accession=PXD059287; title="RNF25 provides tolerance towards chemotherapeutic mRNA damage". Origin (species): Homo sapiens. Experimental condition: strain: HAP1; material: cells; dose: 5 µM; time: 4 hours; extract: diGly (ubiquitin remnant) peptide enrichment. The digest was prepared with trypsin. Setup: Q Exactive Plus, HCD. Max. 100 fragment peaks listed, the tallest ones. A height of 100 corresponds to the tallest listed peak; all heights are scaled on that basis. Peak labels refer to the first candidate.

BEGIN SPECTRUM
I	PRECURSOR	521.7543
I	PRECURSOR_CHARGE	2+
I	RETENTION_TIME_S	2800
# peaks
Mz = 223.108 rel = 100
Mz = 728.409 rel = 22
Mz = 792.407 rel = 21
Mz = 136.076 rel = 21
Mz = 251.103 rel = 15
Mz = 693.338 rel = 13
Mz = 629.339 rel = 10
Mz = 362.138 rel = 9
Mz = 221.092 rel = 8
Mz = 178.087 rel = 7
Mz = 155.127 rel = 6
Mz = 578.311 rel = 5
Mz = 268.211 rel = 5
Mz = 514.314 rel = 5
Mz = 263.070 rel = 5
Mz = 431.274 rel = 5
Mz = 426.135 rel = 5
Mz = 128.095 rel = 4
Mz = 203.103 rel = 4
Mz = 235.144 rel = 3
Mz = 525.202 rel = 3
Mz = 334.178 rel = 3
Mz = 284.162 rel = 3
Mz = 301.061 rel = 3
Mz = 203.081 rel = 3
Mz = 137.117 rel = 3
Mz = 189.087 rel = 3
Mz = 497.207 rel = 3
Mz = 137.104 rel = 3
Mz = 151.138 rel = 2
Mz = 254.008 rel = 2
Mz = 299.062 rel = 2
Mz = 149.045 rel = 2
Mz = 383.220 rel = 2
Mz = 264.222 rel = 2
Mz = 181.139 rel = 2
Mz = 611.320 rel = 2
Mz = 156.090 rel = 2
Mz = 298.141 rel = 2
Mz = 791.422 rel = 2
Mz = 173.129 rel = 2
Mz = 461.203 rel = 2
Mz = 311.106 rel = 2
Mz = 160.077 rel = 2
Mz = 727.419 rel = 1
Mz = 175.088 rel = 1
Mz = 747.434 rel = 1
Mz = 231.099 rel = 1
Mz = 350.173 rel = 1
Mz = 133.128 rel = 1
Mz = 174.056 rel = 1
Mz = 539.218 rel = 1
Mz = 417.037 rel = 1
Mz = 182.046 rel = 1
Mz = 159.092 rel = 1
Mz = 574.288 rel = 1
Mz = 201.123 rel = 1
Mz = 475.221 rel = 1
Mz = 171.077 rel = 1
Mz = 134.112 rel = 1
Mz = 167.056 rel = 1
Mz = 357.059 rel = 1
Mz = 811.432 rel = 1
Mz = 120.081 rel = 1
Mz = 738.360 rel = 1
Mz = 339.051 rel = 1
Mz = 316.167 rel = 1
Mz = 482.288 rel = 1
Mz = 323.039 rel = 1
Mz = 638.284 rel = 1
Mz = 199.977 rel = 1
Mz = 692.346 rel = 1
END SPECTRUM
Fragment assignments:
y1 +K[+8.0142] 155.127
y2 +L 268.211
y3 +Y 431.274
y4 +M[+15.9949] 578.311
y5 +D 693.338
y6 +V 792.407
b2 +SY 251.103
b3 +V 350.173
y1-H2O 137.117
y4-CH4SO 514.314
y5-CH4SO 629.339
y6-CH4SO 728.409
a2 223.108
internal DM[+15.9949] 263.070
internal M[+15.9949]Y 311.106
internal VDM[+15.9949] 362.138
internal DM[+15.9949]Y 426.135
internal YVDM[+15.9949] 525.202
internal DM[+15.9949]YL 539.218
immonium Y 136.076
Suggested sequence: SYVDM[+15.9949]YLK[+8.0142] - 99%
Formula: C41[13C]6H71N7[15N]2O15S
Intensity explained: 71%
Backbone bonds with an ion: 6 of 7
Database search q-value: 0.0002
Protein match: DNA topoisomerase 2-alpha (TOP2A, P11388)
Location: 269-276
Protein's organism: Homo sapiens